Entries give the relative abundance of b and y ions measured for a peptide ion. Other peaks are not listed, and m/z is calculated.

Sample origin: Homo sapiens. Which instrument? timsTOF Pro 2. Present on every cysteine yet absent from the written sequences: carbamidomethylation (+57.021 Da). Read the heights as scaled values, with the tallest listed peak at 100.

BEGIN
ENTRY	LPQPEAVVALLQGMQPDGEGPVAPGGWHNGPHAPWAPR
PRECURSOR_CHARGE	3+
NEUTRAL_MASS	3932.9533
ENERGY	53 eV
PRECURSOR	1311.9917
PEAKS
343.209 65 <y3>
626.341 35 <y5>
636.335 49 <b6>
735.404 100 <b7>
741.861 57 <y13++>
818.898 72 <y15++>
854.416 85 <y16++>
1259.736 34 <b12>
1482.714 65 <y13>
END

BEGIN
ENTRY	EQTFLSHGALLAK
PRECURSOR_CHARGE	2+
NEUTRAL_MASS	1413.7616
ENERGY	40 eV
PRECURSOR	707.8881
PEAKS
331.234 100 <y3>
359.156 50 <b3>
506.225 31 <b4>
515.355 59 <y5>
572.377 79 <y6>
709.436 77 <y7>
796.468 50 <y8>
843.400 48 <b7>
909.552 51 <y9>
971.458 57 <b9>
1056.620 45 <y10>
1084.542 89 <b10>
1157.668 68 <y11>
1197.626 41 <b11>
END

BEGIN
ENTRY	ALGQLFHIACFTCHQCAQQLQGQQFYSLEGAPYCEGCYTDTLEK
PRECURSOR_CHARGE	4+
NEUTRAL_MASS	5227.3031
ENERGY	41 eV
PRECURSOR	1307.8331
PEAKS
389.239 57 <y3>
818.337 100 <y13++>
853.855 53 <y14++>
869.425 29 <y7>
1003.430 42 <y17++>
1046.946 27 <y18++>
1086.477 46 <y9>
1136.514 56 <b19++>
1349.625 33 <b23++>
1359.688 58 <b12>
END

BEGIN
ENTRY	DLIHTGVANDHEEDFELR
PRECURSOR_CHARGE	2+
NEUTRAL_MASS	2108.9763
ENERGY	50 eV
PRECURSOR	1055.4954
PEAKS
229.118 100 <b2>
417.246 85 <y3>
479.261 66 <b4>
564.314 62 <y4>
580.309 96 <b5>
637.330 74 <b6>
679.341 70 <y5>
736.399 75 <b7>
807.436 31 <b8>
937.426 59 <y7>
1036.506 59 <b10>
1074.485 80 <y8>
1173.565 51 <b11>
1303.555 53 <y10>
1374.592 16 <y11>
END

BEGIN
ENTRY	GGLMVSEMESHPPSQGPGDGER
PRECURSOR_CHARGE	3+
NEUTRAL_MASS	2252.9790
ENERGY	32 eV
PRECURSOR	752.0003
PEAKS
359.175 40 <b4>
361.183 85 <y3>
458.243 49 <b5>
545.275 50 <b6>
660.800 56 <y13++>
674.318 15 <b7>
687.306 60 <y7>
725.321 48 <y14++>
790.842 51 <y15++>
855.363 65 <y16++>
898.879 78 <y17++>
948.413 58 <y18++>
1013.933 100 <y19++>
1096.502 44 <y11>
1233.561 34 <y12>
END

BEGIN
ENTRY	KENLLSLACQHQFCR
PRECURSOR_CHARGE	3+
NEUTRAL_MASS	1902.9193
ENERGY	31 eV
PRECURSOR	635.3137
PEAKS
372.188 22 <b3>
482.218 33 <y3>
485.272 32 <b4>
518.216 35 <y7++>
598.356 32 <b5>
610.277 100 <y4>
647.832 39 <b11++>
653.793 44 <y10++>
685.388 10 <b6>
710.335 27 <y11++>
711.862 12 <b12++>
747.336 17 <y5>
766.877 40 <y12++>
798.472 18 <b7>
823.898 49 <y13++>
869.509 21 <b8>
875.394 16 <y6>
888.419 25 <y14++>
1029.540 26 <b9>
1035.425 6 <y7>
1106.462 21 <y8>
1157.598 9 <b10>
1294.657 11 <b11>
1419.662 19 <y11>
1532.746 2 <y12>
END

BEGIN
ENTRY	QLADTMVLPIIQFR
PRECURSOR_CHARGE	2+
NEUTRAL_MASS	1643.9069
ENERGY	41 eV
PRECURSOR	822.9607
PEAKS
313.187 57 <b3>
322.187 41 <y2>
428.214 23 <b4>
450.246 35 <y3>
529.262 37 <b5>
563.330 41 <y4>
660.302 27 <b6>
759.371 16 <b7>
773.467 100 <y6>
872.455 14 <b8>
886.551 40 <y7>
985.619 82 <y8>
1116.660 24 <y9>
1217.708 25 <y10>
1332.734 28 <y11>
1403.771 13 <y12>
END

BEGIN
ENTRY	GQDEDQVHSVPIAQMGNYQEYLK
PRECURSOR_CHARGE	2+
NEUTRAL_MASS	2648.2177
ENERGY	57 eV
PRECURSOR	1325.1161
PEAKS
552.303 44 <y4>
772.311 70 <b7>
909.370 22 <b8>
957.468 55 <y7>
996.402 55 <b9>
1095.470 50 <b10>
1305.607 100 <b12>
END

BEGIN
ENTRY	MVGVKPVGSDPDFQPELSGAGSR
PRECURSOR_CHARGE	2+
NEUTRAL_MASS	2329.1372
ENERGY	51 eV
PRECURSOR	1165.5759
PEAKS
387.206 100 <b4>
534.263 69 <y6>
873.442 85 <y9>
970.503 60 <b10>
1182.582 78 <b12>
1263.596 69 <y12>
1360.649 9 <y13>
END

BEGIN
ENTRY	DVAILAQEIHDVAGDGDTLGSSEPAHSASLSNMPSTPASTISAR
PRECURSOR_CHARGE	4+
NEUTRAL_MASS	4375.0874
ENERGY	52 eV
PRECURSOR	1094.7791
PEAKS
286.140 25 <b3>
399.224 40 <b4>
512.308 42 <b5>
544.291 92 <y11++>
547.320 54 <y5>
609.811 42 <y12++>
634.352 70 <y6>
705.389 42 <y7>
711.404 42 <b7>
774.389 44 <b15++>
802.442 63 <y8>
840.446 54 <b8>
910.937 49 <b18++>
957.971 32 <y19++>
990.521 44 <y10>
1042.016 50 <y21++>
1087.574 87 <y11>
1090.589 34 <b10>
1218.615 35 <y12>
1222.080 31 <y25++>
1278.622 49 <y26++>
1304.684 31 <b12>
1479.210 100 <b30++>
1522.726 61 <b31++>
END

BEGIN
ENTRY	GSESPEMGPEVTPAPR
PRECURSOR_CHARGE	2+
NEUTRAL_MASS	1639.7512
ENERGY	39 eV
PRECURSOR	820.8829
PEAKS
361.135 40 <b4>
440.262 62 <y4>
541.309 87 <y5>
587.231 61 <b6>
640.378 34 <y6>
718.271 78 <b7>
775.293 43 <b8>
866.473 52 <y8>
923.495 100 <y9>
1001.388 29 <b10>
1054.535 12 <y10>
1280.630 23 <y12>
1298.557 5 <b13>
1367.662 61 <y13>
END

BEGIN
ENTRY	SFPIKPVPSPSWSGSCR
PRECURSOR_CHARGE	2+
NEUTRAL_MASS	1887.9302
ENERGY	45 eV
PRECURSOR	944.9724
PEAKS
445.245 43 <b4>
670.392 48 <b6>
769.461 46 <b7>
1023.431 29 <y9>
1120.484 42 <y10>
1316.605 72 <y12>
1444.700 100 <y13>
END

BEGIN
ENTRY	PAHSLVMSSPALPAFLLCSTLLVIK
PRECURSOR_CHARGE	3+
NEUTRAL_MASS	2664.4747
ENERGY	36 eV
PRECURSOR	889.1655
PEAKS
359.265 32 <y3>
393.188 42 <b4>
472.349 52 <y4>
506.272 38 <b5>
539.771 40 <b11++>
585.433 18 <y5>
596.313 42 <b12++>
605.341 23 <b6>
653.894 37 <y11++>
680.358 39 <b14++>
686.481 42 <y6>
736.381 19 <b7>
737.939 42 <y13++>
773.513 45 <y7>
810.434 46 <b16++>
878.526 31 <y16++>
910.445 24 <b9>
933.544 51 <y8>
1041.031 34 <b20++>
1046.628 34 <y9>
1078.535 19 <b11>
1159.712 37 <y10>
1191.619 100 <b12>
1306.780 20 <y11>
1359.709 64 <b14>
1474.870 22 <y13>
END